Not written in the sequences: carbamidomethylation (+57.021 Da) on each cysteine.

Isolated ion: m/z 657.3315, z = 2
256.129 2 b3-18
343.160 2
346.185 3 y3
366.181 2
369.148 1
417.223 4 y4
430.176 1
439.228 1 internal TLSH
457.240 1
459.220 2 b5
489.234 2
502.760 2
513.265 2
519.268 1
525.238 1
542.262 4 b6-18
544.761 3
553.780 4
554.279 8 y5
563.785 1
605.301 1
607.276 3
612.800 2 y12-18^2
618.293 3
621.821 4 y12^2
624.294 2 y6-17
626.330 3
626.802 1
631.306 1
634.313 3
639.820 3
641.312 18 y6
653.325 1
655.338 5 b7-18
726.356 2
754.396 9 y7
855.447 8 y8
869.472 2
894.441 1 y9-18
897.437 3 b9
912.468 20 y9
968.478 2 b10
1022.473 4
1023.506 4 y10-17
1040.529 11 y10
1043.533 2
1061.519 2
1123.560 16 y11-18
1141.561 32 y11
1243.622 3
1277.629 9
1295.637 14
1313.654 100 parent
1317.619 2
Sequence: ATTQGTLSHANGR
Certainty: 99%
Molecular formula: C52H88N20O20
Calculated monoisotopic mass: 1312.6484 Da
Explained intensity: 76%
Bonds covered: 10 of 12
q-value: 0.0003
Precursor neutral mass: 1312.648 Da
Residues the ladder does not order: N11-R13

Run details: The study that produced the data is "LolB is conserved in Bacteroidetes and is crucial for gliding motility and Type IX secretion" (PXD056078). The sample was taken from Flavobacterium johnsoniae. The peptides come from proteins digested with trypsin. Instrument = timsTOF Pro.